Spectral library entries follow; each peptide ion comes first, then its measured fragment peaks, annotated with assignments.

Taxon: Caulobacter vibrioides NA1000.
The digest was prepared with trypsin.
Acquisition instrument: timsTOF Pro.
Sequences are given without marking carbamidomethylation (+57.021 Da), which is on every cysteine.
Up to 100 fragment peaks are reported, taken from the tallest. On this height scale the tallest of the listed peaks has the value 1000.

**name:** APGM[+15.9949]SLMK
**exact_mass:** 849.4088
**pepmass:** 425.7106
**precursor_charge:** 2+
226.114 ... 60 b3
231.114 ... 35
232.143 ... 62
237.137 ... 41
238.116 ... 46
261.090 ... 48
272.107 ... 62
274.101 ... 52
276.155 ... 188
278.151 ... 125 y2
283.653 ... 62
294.142 ... 46
294.647 ... 66
296.662 ... 48
302.080 ... 53
302.112 ... 58
303.173 ... 48
306.183 ... 58
310.214 ... 36
320.090 ... 65
320.160 ... 39
331.756 ... 64
332.051 ... 47
332.166 ... 43 int(SLM)
333.168 ... 50
337.185 ... 76
347.211 ... 35
353.126 ... 36
358.193 ... 366
358.203 ... 48
358.628 ... 53
362.182 ... 45
366.192 ... 50
368.104 ... 36
371.179 ... 60
371.792 ... 73
374.224 ... 42
382.677 ... 47
387.176 ... 38
388.167 ... 57
389.149 ... 57 int(PGM[+15.9949]S)
391.143 ... 39
391.237 ... 64 y3
393.144 ... 60
405.181 ... 77 int(GM[+15.9949]SL)
409.202 ... 40
410.240 ... 139
411.175 ... 42
415.163 ... 54
415.195 ... 53
420.225 ... 65
439.111 ... 39
444.297 ... 73
459.247 ... 40
460.219 ... 37
472.220 ... 35
474.242 ... 52
475.239 ... 48
478.276 ... 95 y4
478.288 ... 62
482.280 ... 39
483.199 ... 39
484.223 ... 233
488.343 ... 40
491.266 ... 41
493.262 ... 35
493.282 ... 89
495.202 ... 43
500.268 ... 38
502.231 ... 135 int(PGM[+15.9949]SL)
504.197 ... 58
514.306 ... 52
538.311 ... 57
541.277 ... 42
545.267 ... 35
549.289 ... 67
549.346 ... 40
569.284 ... 123
587.268 ... 55
588.327 ... 78
588.837 ... 52
600.313 ... 39
604.285 ... 38
606.275 ... 38
618.328 ... 1000 y6-CH4SO
626.307 ... 70
633.268 ... 80
640.276 ... 43
682.327 ... 597 y6
684.326 ... 135
686.320 ... 50
687.299 ... 61
692.307 ... 44
696.367 ... 36
715.381 ... 622 y7-CH4SO
718.360 ... 37
719.379 ... 44
720.335 ... 41
735.369 ... 36
779.380 ... 882 y7
END
Confidence in the match: 0.99